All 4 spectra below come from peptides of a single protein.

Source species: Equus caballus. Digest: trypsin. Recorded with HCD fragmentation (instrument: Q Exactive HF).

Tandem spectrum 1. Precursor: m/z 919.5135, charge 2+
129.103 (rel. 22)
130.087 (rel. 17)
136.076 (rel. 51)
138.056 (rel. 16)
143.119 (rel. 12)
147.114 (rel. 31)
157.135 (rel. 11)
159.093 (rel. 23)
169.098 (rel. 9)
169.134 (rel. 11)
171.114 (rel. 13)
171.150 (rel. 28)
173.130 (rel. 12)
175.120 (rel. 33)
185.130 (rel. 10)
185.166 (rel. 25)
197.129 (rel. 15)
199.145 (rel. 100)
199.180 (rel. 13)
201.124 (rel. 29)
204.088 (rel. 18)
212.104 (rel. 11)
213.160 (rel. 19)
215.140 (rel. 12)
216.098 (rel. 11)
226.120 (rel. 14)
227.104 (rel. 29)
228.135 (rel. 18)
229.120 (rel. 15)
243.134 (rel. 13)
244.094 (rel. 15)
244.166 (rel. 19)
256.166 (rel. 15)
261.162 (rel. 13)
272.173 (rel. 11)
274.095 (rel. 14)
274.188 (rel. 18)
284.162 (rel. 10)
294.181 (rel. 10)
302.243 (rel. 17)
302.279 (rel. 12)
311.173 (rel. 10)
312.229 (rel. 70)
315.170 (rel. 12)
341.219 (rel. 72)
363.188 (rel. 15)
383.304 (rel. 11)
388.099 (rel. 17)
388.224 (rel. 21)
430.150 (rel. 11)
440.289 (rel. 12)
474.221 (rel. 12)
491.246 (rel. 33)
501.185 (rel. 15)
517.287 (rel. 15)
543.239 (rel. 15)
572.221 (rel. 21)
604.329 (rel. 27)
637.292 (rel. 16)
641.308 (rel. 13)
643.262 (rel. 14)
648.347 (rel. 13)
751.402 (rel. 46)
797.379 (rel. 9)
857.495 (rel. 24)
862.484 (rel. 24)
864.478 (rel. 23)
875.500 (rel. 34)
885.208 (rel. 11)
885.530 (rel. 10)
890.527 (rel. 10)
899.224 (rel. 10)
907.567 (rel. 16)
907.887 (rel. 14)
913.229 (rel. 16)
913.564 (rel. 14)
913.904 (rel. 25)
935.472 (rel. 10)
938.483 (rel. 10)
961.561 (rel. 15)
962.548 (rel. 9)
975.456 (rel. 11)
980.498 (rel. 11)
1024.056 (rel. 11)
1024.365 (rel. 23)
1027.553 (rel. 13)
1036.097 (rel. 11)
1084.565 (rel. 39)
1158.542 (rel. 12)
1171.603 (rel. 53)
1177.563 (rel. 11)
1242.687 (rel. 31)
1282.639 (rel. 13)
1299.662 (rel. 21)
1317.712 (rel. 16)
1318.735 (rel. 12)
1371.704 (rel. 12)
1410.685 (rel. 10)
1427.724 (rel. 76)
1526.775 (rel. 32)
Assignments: 147.114 y1 | 363.188 y3 | 491.246 y4 | 604.329 y5 | 751.402 y6 | 864.478 y7 | 1027.553 y8 | 1084.565 y9 | 1171.603 y10 | 1299.662 y11 | 1427.724 y13 | 1526.775 y14 | 199.145 b2 | 312.229 b3 | 129.103 y1-H2O | 130.087 y1-NH3 | 474.221 y4-NH3 | 1282.639 y11-NH3 | 1410.685 y13-NH3 | 171.150 a2 | 228.135 internal VGA | 341.219 internal LVGA | 136.076 imm(Y)
Top hit: VVLVGAQSGYLFIQTDK
Reliability: confident, 99%
Also possible: nothing close

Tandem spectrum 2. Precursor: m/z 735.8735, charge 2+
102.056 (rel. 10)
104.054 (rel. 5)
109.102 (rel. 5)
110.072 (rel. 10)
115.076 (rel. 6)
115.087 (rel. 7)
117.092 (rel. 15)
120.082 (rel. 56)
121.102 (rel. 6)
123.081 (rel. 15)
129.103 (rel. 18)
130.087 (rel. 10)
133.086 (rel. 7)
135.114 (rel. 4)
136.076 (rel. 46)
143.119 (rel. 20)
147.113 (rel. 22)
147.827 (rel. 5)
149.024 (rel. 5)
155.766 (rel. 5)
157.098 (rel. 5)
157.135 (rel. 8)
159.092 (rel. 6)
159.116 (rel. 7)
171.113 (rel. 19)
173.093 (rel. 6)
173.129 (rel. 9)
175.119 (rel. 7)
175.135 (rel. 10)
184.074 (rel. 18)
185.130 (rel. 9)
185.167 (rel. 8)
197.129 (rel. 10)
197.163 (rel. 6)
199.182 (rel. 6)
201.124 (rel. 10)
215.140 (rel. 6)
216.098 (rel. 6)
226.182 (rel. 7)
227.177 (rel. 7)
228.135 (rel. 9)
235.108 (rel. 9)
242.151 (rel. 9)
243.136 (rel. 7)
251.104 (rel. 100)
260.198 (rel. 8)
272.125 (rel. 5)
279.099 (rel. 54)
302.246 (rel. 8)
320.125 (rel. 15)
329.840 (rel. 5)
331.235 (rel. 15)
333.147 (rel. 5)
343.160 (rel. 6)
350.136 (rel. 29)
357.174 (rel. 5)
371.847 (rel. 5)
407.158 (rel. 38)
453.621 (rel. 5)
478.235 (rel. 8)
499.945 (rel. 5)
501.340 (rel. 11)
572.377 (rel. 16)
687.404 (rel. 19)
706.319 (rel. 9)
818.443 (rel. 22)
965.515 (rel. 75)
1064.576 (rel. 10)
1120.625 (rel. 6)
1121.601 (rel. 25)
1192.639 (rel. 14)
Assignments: 147.113 y1 | 260.198 y2 | 331.235 y3 | 501.340 y5 | 572.377 y6 | 687.404 y7 | 818.443 y8 | 965.515 y9 | 1064.576 y10 | 1121.601 y11 | 1192.639 y12 | 279.099 b2 | 350.136 b3 | 407.158 b4 | 129.103 y1-H2O | 130.087 y1-NH3 | 251.104 a2 | 143.119 internal GL-CO | 157.098 internal GV | 157.135 internal LA-CO | 171.113 internal GL | 185.130 internal LA | 228.135 internal AGV | 235.108 internal YA | 242.151 internal AGL | 104.054 imm(M) | 120.082 imm(F) | 136.076 imm(Y)
Top hit: DYAGVFMDAGLALK
Reliability: confident, 99%
Also possible: nothing close

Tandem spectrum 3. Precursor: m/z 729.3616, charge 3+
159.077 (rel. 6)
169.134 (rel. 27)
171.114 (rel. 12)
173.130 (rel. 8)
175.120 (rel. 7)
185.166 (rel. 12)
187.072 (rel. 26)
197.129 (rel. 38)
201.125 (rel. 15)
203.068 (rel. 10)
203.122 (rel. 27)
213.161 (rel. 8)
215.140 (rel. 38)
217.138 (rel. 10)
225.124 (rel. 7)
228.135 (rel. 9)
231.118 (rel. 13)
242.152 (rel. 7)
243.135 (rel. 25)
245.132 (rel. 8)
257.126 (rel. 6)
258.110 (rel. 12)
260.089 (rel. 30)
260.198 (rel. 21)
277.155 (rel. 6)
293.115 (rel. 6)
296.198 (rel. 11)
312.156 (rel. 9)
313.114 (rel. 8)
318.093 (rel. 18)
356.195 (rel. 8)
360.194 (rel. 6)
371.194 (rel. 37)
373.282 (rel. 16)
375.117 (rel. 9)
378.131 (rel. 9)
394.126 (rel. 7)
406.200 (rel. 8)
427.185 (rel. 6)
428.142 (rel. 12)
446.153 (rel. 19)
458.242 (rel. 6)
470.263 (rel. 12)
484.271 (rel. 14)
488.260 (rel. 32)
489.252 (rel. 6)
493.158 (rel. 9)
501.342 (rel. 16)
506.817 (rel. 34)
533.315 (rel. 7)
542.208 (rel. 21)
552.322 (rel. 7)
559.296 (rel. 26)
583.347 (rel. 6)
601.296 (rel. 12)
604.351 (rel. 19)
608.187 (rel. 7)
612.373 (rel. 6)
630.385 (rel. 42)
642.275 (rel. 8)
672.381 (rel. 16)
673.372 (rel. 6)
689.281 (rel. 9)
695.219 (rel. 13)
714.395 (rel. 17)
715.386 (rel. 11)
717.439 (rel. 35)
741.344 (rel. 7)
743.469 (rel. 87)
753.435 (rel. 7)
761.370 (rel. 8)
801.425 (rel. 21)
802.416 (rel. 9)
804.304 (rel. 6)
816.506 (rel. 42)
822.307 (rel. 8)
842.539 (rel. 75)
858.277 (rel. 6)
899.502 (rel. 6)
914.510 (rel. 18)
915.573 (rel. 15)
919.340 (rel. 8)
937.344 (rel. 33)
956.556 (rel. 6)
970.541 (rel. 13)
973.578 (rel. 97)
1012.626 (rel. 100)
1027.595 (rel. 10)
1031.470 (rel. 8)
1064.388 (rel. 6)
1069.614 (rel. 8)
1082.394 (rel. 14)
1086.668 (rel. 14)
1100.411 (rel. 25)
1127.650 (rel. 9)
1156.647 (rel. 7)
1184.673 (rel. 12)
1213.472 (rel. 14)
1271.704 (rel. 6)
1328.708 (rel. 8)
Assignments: 260.198 y2 | 373.282 y3 | 501.342 y4 | 630.385 y5 | 743.469 y6 | 842.539 y7 | 973.578 y8 | 1086.668 y9 | 243.135 b2 | 937.344 b8 | 1100.411 b9 | 612.373 y5-H2O | 956.556 y8-NH3 | 225.124 b2-H2O | 312.156 b3-H2O | 427.185 b4-H2O | 542.208 b5-H2O | 689.281 b6-H2O | 804.304 b7-H2O | 919.340 b8-H2O | 1082.394 b9-H2O | 215.140 a2 | 318.093 internal SDD | 371.194 internal IEQ | 378.131 internal DDF | 394.126 internal DDY | 470.263 internal VIEQ | 493.158 internal DDFD
Top hit: ELSDDFDDYIMVIEQIIK
Reliability: confident, 99%
Also possible: nothing close
Probable second peptide in the scan: VGAGAPVYLAAVLEYLTAEILELAGNAAR (4+), giving 175.120 y1 | 228.135 b3 | 356.195 b5 | 488.260 y5 | 559.296 y6 | 672.381 y7 | 801.425 y8 | 899.502 b10 | 914.510 y9 | 970.541 b11 | 1027.595 y10 | 1069.614 b12

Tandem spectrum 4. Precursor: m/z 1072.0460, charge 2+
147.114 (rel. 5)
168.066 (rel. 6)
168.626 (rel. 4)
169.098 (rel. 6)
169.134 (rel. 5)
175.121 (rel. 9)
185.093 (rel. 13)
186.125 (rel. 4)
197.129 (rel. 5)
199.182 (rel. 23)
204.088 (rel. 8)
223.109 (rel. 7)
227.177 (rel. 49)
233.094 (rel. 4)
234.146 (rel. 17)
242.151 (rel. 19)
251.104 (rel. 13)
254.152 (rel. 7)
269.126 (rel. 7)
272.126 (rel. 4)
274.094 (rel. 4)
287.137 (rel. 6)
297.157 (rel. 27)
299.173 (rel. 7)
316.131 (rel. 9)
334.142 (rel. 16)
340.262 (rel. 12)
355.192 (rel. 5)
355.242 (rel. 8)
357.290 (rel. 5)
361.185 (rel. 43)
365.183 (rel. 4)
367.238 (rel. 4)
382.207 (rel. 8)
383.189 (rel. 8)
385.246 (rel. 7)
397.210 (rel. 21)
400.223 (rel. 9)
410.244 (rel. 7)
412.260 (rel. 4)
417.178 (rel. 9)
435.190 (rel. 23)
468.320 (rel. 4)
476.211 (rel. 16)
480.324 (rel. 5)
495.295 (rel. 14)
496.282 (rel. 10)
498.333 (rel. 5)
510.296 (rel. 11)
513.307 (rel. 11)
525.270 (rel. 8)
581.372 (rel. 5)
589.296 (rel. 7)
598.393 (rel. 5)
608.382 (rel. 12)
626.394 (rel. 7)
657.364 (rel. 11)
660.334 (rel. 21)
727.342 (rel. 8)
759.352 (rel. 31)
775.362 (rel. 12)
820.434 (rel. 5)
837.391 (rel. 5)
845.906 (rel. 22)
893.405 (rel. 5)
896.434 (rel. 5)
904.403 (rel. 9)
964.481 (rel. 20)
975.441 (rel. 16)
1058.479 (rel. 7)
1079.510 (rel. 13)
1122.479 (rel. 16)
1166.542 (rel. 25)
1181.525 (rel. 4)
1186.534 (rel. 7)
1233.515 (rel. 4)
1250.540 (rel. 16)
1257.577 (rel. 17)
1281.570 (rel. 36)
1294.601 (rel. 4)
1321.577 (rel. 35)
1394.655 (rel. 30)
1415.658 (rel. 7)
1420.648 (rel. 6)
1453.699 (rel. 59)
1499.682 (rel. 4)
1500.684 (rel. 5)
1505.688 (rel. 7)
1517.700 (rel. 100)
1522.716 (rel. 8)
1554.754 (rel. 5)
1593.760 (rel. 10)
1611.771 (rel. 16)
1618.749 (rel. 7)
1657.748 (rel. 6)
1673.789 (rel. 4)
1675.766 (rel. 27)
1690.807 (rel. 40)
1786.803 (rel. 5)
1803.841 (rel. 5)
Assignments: 175.121 y1 | 361.185 y3 | 476.211 y4 | 589.296 y5 | 660.334 y6 | 775.362 y7 | 904.403 y8 | 975.441 y9 | 1122.479 y10 | 1250.540 y11 | 1321.577 y12 | 1420.648 y13 | 1517.700 y14 | 759.352 y14²⁺ | 1618.749 y15 | 1675.766 y16 | 1803.841 y17 | 227.177 b2 | 340.262 b3 | 468.320 b4 | 626.394 b6 | 287.137 y2-NH3 | 1058.479 y10-CH4SO | 1186.534 y11-CH4SO | 1233.515 y11-NH3 | 1257.577 y12-CH4SO | 1453.699 y14-CH4SO | 1499.682 y14-H2O | 1500.684 y14-NH3 | 1554.754 y15-CH4SO | 1611.771 y16-CH4SO | 1657.748 y16-H2O | 1786.803 y17-NH3 | 893.405 y17-H2O²⁺ | 608.382 b6-H2O | 199.182 a2 | 598.393 a6 | 169.134 internal PV-CO | 197.129 internal PV | 242.151 internal LQ | 299.173 internal LQG | 400.223 internal LQGT | 412.260 internal LLQG
Top hit: ILLQGTPVAQM[Oxidation]AEDAIDGER
Reliability: confident, 99%
Also possible: nothing close
Probable second peptide in the scan: YSTTPAQLDSDGSYFLYSK (2+), giving 147.114 y1 | 234.146 y2 | 251.104 b2 | 397.210 y3 | 510.296 y4 | 657.364 y5 | 820.434 y6 | 964.481 y8 | 1079.510 y9 | 1166.542 y10 | 1281.570 y11 | 1394.655 y12 | 1522.716 y13 | 1593.760 y14 | 1690.807 y15

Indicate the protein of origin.
Complement C3 (C3, A0A9L0RG95).